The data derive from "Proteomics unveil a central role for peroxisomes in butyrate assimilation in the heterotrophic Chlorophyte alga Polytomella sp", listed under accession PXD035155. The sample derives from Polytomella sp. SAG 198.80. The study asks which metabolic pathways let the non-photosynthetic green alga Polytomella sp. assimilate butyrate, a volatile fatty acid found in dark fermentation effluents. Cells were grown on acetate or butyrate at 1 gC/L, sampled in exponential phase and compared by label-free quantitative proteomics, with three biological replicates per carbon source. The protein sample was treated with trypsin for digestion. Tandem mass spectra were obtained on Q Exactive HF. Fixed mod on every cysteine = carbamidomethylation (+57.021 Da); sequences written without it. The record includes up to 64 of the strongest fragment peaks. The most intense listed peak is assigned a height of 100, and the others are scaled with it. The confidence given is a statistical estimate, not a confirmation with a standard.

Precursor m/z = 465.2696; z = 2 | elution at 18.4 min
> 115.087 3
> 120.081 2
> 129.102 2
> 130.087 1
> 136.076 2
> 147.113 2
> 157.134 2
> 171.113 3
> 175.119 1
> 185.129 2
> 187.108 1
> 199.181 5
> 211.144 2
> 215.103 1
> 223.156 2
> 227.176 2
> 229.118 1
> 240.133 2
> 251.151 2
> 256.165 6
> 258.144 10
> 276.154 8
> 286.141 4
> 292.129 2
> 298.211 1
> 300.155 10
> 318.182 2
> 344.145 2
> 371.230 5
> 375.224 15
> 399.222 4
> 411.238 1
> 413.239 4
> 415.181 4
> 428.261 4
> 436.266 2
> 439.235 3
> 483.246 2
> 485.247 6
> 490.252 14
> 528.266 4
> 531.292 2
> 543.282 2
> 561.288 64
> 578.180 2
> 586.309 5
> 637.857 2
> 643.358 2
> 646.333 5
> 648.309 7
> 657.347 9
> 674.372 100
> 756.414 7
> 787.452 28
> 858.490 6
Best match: AAILADVEK (confidence 0.99)
Calculated monoisotopic mass: 928.5229 Da; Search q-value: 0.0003; Protein match: RmlD-like substrate binding domain-containing protein (PPAR00522_LOCUS10480, A0A7S0YFU6); Position in protein: 42-50; Order taken from the database: none
Peak annotations: 147.11 is y_1, 276.15 is y_2, 375.22 is y_3, 490.25 is y_4, 561.29 is y_5, 674.37 is y_6, 787.45 is y_7, 858.49 is y_8, 256.17 is b_3, 129.10 is y_1-H2O, 130.09 is y_1-NH3, 258.14 is y_2-H2O, 543.28 is y_5-H2O, 657.35 is y_6-NH3, 115.09 is a_2, 157.13 is int AI-CO, 185.13 is int AI, 187.11 is int DV-CO, 199.18 is int IL-CO, 215.10 is int DV, 227.18 is int IL, 229.12 is int VE, 286.14 is int ADV, 298.21 is int AIL, 300.16 is int LAD, 344.15 is int DVE, 399.22 is int LADV, 413.24 is int ILAD, 415.18 is int ADVE